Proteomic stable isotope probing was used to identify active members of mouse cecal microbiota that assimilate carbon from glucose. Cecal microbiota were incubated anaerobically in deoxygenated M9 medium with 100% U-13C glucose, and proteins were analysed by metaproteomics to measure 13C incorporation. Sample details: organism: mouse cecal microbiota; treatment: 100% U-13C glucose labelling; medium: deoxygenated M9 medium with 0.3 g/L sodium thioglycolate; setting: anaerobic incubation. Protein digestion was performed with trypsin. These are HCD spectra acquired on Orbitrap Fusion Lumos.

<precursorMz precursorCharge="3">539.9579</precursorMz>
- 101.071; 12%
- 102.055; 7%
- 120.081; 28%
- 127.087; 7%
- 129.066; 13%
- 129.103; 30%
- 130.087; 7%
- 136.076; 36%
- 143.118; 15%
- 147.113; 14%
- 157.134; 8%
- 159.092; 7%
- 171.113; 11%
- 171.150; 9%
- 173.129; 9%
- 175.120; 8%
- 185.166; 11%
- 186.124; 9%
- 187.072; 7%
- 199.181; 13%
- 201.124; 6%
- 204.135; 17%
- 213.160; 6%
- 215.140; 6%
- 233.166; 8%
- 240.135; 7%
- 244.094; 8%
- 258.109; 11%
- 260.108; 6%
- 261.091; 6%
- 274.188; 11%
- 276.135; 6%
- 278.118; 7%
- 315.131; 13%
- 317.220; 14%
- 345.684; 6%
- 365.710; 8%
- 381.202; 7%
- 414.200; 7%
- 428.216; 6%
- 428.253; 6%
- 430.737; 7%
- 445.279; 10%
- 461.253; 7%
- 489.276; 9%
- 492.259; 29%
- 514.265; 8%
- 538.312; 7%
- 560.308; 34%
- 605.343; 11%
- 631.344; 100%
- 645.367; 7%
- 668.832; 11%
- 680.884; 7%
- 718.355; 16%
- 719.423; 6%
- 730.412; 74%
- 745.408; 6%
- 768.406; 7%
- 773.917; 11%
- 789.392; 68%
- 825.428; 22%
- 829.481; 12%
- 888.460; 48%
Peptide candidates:
* AGEAGKGFAVVADQIGK 0.99
Mass error: -0.2 ppm
Bond coverage: 14 of 16
Neutral mass: 1616.852 Da
Order not shown by the fragments: G5-K6, G7-F8
Annotated peaks: 101.071 -> a2, 102.055 -> imm E, 120.081 -> imm F, 129.066 -> b2, 129.103 -> y1-H2O, 130.087 -> y1-NH3, 143.118 -> int. AV-CO, 147.113 -> y1, 171.113 -> int. AV, 186.124 -> y2-H2O, 187.072 -> int. GE, 204.135 -> y2, 244.094 -> int. DQ, 258.109 -> b3, 276.135 -> int. GFA, 315.131 -> int. ADQ, 317.220 -> y3, 365.710 -> y7²⁺, 414.200 -> int. VADQ, 428.216 -> int. ADQI, 428.253 -> y4-NH3, 445.279 -> y4, 514.265 -> b6, 560.308 -> y5, 631.344 -> y6, 645.367 -> y13²⁺, 680.884 -> y14²⁺, 718.355 -> b8, 730.412 -> y7, 745.408 -> y15²⁺, 773.917 -> y16²⁺, 789.392 -> b9, 829.481 -> y8, 888.460 -> b10